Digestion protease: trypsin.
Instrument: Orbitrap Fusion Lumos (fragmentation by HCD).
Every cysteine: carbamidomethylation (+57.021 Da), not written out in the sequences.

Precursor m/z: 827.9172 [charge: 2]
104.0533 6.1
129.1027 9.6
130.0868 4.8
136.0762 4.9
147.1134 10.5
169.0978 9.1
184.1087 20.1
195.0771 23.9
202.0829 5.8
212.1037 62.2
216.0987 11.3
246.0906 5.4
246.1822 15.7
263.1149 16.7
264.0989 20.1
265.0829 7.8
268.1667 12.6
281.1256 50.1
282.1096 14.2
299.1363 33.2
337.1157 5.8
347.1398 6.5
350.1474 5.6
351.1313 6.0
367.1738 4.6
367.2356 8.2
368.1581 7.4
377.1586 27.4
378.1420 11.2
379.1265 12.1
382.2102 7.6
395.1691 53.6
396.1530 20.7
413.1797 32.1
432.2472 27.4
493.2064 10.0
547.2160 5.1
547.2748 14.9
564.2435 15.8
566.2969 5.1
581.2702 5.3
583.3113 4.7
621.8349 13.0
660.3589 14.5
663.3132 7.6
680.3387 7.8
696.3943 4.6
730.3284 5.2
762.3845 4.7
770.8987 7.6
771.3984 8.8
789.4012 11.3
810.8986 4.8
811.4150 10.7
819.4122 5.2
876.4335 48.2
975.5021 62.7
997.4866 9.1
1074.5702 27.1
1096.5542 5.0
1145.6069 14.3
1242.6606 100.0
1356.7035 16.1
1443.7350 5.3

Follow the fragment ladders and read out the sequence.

Precursor record: m/z 827.9172 | charge 2+ | neutral mass 1653.820 Da.

y ladder (C-terminus first), start = water + proton (19.018):
y1 147.1134: +128.0956 = K
y2 246.1822: +99.0688 = V
y 432.2472: +186.0650 = a gap (could be W, or A + D, or E + G, in either order)
y 547.2748: +115.0276 = D
y 660.3589: +113.0841 = L/I
y 789.4012: +129.0423 = E
y 876.4335: +87.0323 = S
y 975.5021: +99.0686 = V
y 1074.5702: +99.0681 = V
y 1145.6069: +71.0367 = A
y 1242.6606: +97.0537 = P
y 1356.7035: +114.0429 = N
y 1443.7350: +87.0315 = S
Whole peptide (MH+) minus the last y ion: 211.09 = a gap (could be N + P, in either order)

b series (read from the N-terminus; start 1.007, a proton):
b2 212.1037: +211.0964 = a gap (could be N + P, in either order)
b3 299.1363: +87.0326 = S
b4 413.1797: +114.0434 = N
b6 581.2702: +168.0905 = a gap (could be A + P, in either order)
b7 680.3387: +99.0685 = V

Sequence with mass gaps: <gap 211.0964>SNPAVVSELD<gap 186.0650>VK. L = Leu or Ile.

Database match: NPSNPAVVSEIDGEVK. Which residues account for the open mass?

Gap 211.0964 -> NP (211.096)
Gap 186.0650 -> GE (186.064)
Whole peptide: calculated 1653.821 Da, measured 1653.820.

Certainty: secure
Explained peaks:
mz,ion
129.1027,y1-H2O
130.0868,y1-NH3
147.1134,y1
169.0978,PA internal
184.1087,a2
195.0771,b2-NH3
202.0829,SN internal
212.1037,b2
246.1822,y2
268.1667,PAV internal
281.1256,b3-H2O
282.1096,b3-NH3
299.1363,b3
367.2356,PAVV internal
382.2102,NPAV internal
395.1691,b4-H2O
396.1530,b4-NH3
413.1797,b4
432.2472,y4
493.2064,b5-NH3
547.2748,y5
564.2435,b6-NH3
566.2969,PSNPAV internal
581.2702,b6
583.3113,PAVVSE internal
621.8349,y12^2+
660.3589,y6
663.3132,b7-NH3
680.3387,b7
762.3845,b8-NH3
770.8987,y15^2+
771.3984,y7-H2O
789.4012,y7
819.4122,precursor-NH3^2+
876.4335,y8
975.5021,y9
1074.5702,y10
1145.6069,y11
1242.6606,y12
1356.7035,y13
1443.7350,y14